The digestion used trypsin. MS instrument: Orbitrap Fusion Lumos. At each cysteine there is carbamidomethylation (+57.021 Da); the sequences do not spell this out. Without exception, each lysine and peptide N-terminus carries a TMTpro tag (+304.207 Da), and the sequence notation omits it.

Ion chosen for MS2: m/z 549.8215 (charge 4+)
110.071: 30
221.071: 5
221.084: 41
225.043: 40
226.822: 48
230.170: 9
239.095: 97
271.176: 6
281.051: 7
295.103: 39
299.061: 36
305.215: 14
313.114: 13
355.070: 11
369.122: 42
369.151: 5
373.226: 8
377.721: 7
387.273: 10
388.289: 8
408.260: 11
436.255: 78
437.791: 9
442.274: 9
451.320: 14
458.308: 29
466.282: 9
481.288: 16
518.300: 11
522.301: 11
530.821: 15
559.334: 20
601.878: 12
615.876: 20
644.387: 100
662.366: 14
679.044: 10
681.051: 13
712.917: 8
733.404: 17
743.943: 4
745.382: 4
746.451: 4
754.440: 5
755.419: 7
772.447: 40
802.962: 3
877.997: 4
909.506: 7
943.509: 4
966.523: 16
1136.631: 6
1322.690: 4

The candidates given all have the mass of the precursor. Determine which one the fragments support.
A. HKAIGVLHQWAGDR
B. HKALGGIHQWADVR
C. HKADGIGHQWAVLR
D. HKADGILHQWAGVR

Pick C, HKADGIGHQWAVLR. b and y ions matched: 4 for A, 4 for B, 17 for C and 10 for D.

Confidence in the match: 0.99
What each peak is: y5 = 644.387 | y6 = 772.447 | H immonium = 110.071 | y4 = 458.308 | b5^2 = 559.334 | b6^2 = 615.876 | y8 = 966.523 | b4^2 = 530.821 | intact tag = 305.215 | b9^3 = 518.300 | y3 = 387.273 | b1 = 442.274 | b2^2 = 437.791 | b8^2 = 712.917 | b5^3 = 373.226 | y6-NH3 = 755.419 | y7 = 909.506 | y10 = 1136.631 | y2-NH3 = 271.176 | y12 = 1322.690 | y13^2 = 877.997